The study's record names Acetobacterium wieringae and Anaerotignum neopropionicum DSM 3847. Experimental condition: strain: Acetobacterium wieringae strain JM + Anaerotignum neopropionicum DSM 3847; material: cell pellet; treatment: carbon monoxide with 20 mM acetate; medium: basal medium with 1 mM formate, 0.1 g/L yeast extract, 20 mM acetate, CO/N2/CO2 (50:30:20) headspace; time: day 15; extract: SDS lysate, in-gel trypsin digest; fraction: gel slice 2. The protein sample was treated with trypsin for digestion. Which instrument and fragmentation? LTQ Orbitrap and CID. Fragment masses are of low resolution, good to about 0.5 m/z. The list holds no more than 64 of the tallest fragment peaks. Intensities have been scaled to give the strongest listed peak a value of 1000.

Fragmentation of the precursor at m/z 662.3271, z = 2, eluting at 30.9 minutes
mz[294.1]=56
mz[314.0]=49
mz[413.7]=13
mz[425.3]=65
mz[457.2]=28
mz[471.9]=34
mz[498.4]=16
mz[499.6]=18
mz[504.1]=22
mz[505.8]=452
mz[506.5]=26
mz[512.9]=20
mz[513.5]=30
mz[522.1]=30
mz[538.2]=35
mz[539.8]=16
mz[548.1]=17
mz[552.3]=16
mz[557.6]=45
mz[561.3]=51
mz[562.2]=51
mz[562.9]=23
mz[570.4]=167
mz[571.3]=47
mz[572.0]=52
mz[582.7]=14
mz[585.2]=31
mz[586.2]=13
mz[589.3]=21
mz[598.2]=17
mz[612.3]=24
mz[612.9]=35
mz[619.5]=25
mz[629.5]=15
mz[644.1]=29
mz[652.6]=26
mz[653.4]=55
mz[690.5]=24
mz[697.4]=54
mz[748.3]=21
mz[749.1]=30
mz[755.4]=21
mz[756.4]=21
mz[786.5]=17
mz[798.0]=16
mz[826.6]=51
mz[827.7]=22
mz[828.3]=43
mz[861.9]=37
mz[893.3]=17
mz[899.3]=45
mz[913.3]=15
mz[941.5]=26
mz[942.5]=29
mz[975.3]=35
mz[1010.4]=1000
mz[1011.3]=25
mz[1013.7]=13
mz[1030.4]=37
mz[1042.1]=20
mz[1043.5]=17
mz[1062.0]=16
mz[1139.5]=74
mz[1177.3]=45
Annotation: 1010.4 is y8; 505.8 is y8^2; 570.4 is y9^2; 1139.5 is y9; 425.3 is y3; 294.1 is y2; 314.0 is b3; 899.3 is b8; 1030.4 is b9; 538.2 is y4; 457.2 is y7^2; 1011.3 is y8 M+1
Peptide call: ALEPSC[+57.0215]QIMFK (0.99)
Chemical formula: C58H94N14O17S2
Calculated monoisotopic mass: 1322.6363 Da
Mass error: +2.5 ppm
Bonds covered: 6 of 10
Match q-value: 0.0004